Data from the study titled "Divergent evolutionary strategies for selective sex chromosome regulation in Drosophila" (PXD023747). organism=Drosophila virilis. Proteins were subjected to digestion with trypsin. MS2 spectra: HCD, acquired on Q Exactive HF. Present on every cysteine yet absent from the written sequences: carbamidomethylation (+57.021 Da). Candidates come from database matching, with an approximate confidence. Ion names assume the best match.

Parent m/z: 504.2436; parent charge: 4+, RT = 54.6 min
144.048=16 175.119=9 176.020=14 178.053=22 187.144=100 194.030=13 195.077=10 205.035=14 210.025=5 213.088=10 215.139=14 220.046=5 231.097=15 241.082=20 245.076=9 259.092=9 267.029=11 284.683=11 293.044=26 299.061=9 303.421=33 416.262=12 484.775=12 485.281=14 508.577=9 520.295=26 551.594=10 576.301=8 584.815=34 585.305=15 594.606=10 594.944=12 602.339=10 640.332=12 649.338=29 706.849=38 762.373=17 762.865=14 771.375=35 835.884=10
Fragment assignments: 175.119 is y1 +R, 484.775 is y7++, 520.295 is y8++ +A, 584.815 is y9++ +E, 649.338 is y10++ +E, 706.849 is y11++ +D, 771.375 is y12++ +E, 835.884 is y13++ +E, 215.139 is b2 +TL, 576.301 is y9-NH3++, 640.332 is y10-H2O++, 762.373 is y12-H2O++, 762.865 is y12-NH3++, 187.144 is a2, 231.097 is int. EE-CO, 241.082 is int. EE-H2O, 245.076 is int. ED, 259.092 is int. EE, 485.281 is y7++ iso1
ID: TLEEEDEEAFKRQFSR (prob. 99%)
Modifications: none | Elemental formula: C86H132N24O32 | Monoisotopic mass: 2012.9439 Da | Matched intensity: 60% | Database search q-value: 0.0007 | Source protein: Large ribosomal subunit protein uL18 (Dvir\GJ15046, A0A0Q9WH39) | Location: 210-225 | Precursor neutral mass: 2012.945 Da